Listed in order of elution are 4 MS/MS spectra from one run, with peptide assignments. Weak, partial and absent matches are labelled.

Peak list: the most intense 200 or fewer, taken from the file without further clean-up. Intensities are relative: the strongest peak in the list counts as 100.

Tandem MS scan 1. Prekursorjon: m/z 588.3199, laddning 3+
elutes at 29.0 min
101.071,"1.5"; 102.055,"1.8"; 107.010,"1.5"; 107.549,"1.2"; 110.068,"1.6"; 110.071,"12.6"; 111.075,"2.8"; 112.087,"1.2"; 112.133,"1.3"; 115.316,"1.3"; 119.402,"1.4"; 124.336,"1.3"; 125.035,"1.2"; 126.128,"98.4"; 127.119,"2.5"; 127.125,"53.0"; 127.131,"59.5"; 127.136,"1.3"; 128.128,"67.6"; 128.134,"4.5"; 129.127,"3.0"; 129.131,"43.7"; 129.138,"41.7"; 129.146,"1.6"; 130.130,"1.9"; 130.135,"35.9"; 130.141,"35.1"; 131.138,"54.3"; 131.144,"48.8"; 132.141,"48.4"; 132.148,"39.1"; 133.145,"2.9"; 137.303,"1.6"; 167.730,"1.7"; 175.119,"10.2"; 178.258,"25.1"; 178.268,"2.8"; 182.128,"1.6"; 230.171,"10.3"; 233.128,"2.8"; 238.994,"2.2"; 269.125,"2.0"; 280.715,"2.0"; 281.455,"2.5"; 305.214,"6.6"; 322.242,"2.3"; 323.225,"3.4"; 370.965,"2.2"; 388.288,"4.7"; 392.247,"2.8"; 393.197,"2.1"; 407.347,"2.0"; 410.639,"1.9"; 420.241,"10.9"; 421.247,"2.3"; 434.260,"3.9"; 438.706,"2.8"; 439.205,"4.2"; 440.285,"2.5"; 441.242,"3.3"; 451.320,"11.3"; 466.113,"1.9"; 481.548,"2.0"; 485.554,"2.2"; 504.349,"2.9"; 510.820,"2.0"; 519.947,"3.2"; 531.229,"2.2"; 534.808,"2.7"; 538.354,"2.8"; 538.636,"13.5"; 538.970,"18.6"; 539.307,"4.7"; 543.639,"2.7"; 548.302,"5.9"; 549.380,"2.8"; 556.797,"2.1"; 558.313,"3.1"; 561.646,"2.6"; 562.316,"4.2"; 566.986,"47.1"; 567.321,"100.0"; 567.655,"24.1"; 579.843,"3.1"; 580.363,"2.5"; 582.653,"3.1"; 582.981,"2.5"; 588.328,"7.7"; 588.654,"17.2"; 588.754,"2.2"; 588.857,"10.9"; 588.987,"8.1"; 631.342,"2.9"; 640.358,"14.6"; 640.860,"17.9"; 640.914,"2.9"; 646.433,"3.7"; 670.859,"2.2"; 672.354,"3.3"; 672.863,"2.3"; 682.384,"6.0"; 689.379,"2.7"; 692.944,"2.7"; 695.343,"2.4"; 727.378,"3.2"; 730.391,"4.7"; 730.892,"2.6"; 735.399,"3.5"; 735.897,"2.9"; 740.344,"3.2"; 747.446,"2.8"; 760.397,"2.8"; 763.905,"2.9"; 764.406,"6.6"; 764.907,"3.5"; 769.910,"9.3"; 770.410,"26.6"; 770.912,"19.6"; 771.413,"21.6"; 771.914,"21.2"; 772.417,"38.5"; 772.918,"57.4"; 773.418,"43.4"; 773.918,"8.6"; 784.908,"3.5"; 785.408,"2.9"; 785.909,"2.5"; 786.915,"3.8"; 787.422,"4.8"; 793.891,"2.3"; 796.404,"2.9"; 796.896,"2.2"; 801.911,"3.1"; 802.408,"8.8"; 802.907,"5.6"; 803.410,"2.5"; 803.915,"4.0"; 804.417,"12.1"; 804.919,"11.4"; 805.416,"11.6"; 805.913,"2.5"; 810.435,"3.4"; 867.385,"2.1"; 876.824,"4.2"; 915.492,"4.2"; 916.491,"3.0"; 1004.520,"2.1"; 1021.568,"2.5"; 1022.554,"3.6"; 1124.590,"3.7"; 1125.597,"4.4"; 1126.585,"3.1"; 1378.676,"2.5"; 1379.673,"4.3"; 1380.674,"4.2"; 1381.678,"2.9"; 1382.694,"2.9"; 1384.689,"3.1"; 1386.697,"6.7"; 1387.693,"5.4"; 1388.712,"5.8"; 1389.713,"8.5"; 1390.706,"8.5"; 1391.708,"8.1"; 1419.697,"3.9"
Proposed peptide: unassigned
Observed mass: 1761.938 Da

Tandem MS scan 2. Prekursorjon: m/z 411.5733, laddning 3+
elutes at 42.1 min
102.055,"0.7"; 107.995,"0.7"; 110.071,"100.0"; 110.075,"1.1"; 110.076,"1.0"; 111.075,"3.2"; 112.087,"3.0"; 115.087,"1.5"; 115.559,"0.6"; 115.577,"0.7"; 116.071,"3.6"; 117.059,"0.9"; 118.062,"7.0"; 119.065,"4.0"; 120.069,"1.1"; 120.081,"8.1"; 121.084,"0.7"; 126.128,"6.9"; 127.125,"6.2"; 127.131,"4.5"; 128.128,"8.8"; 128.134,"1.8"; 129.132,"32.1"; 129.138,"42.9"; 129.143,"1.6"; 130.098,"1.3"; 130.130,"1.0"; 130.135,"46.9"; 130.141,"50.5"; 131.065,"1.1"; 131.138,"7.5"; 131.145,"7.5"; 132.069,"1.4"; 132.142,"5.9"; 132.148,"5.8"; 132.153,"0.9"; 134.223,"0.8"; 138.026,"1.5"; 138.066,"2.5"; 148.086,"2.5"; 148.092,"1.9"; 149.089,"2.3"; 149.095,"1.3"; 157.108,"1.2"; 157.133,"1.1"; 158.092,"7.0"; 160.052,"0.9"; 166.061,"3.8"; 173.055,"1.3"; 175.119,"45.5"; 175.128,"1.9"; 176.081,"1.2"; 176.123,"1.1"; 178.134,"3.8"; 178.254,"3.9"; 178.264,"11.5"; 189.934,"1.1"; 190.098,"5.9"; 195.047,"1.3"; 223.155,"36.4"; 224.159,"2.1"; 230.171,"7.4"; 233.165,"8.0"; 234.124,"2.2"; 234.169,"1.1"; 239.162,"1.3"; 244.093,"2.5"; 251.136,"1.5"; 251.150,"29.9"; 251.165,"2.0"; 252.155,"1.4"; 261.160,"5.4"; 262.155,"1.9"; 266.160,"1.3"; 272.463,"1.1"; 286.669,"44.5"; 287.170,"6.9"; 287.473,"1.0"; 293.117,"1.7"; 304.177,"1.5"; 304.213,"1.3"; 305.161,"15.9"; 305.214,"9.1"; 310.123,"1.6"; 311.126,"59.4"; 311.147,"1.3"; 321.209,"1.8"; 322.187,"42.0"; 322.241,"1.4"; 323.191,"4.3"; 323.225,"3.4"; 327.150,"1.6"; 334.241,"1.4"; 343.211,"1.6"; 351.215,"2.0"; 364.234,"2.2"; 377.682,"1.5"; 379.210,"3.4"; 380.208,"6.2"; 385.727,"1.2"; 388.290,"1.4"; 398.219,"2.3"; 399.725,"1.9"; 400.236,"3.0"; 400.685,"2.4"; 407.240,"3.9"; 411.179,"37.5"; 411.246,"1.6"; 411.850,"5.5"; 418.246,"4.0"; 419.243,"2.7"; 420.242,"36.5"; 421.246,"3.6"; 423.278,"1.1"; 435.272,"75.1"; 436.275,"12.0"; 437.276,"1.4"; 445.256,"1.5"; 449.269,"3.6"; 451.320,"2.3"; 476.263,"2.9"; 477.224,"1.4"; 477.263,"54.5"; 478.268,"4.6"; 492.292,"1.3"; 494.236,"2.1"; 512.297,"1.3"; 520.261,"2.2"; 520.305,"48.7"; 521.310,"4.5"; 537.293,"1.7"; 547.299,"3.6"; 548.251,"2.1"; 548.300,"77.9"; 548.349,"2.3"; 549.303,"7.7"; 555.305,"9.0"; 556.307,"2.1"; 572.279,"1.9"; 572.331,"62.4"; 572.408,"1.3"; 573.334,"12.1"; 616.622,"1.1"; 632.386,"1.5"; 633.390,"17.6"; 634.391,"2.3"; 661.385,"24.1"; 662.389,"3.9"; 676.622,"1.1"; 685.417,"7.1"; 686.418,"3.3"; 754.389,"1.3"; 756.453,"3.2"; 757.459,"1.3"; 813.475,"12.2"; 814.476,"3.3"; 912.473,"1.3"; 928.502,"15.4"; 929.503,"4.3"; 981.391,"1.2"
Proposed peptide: [TMTpro]-GGELPGSRR
Assignment confidence: 25%
Observed mass: 1231.698 Da
Fragment matches:
immonium E	102.06
immonium R-NH3	112.09
reporter ion	126.13
reporter ion	127.13
reporter ion	127.13
reporter ion	128.13
reporter ion	128.13
reporter ion	129.13
reporter ion	129.14
reporter ion	129.14
reporter ion	130.13
reporter ion	130.14
reporter ion	130.14
reporter ion	131.14
reporter ion	131.15
reporter ion	132.14
reporter ion	132.15
reporter ion	132.15
y1-H2O	157.11
y1-NH3	158.09
y1	175.12
y1 isotope	176.12
y5++	286.67
y5++ isotope	287.17
whole tag	305.21
a1	334.24
y6++	343.21
internal-PGSR	398.22
y3-H2O	400.24
y3	418.25
a3	520.31
a3 isotope	521.31
b3	548.30
b3 isotope	549.30
y5-NH3	555.31
y5-NH3 isotope	556.31
y5	572.33
y5 isotope	573.33
a4	633.39
a4 isotope	634.39
b4	661.39
b4 isotope	662.39
y6	685.42
y6 isotope	686.42

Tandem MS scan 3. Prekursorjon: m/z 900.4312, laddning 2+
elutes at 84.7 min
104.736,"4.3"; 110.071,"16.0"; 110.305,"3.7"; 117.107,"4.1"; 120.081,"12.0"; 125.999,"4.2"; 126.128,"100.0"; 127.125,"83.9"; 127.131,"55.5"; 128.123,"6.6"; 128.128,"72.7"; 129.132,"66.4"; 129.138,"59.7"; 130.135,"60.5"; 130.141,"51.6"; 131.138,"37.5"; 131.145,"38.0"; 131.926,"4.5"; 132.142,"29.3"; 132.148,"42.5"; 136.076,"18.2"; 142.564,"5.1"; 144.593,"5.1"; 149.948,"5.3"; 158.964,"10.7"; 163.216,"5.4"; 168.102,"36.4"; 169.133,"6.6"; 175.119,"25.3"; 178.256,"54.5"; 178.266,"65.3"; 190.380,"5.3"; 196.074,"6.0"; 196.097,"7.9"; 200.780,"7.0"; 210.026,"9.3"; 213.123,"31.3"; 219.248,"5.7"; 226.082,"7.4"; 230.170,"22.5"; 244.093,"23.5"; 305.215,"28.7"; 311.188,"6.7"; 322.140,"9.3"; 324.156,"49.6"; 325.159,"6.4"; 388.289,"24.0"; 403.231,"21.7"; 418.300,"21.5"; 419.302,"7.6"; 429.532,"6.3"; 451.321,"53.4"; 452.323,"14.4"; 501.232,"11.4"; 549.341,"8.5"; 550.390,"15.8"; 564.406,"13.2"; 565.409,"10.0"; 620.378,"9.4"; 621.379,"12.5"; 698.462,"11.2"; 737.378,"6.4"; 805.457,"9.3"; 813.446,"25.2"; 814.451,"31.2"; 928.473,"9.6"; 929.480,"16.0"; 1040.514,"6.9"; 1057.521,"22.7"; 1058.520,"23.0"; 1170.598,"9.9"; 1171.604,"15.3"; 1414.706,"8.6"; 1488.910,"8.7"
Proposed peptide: unassigned
Observed mass: 1798.848 Da

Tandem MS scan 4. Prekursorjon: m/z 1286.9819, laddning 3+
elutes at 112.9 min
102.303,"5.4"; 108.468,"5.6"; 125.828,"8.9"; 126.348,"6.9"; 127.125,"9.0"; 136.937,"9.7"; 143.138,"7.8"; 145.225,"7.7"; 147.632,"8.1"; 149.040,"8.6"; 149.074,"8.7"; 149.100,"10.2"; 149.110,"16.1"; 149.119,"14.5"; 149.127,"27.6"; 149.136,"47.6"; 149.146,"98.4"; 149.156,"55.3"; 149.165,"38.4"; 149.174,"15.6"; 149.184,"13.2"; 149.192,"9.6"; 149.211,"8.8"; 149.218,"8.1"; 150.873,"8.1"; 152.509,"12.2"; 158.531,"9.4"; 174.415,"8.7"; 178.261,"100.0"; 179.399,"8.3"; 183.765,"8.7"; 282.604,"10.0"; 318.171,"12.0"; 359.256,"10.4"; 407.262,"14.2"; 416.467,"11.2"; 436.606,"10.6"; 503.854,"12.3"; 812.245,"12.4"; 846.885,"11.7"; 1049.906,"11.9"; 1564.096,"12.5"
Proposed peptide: unknown
Observed mass: 3857.924 Da

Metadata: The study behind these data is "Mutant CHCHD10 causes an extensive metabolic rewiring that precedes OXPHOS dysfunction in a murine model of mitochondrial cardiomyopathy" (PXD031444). The sample was sourced from Mus musculus. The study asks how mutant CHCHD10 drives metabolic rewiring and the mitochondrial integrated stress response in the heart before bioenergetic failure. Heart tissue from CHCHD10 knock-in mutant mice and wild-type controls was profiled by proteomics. Experimental condition: material: heart. For digestion, trypsin was used. Acquisition: HCD on Orbitrap Fusion Lumos.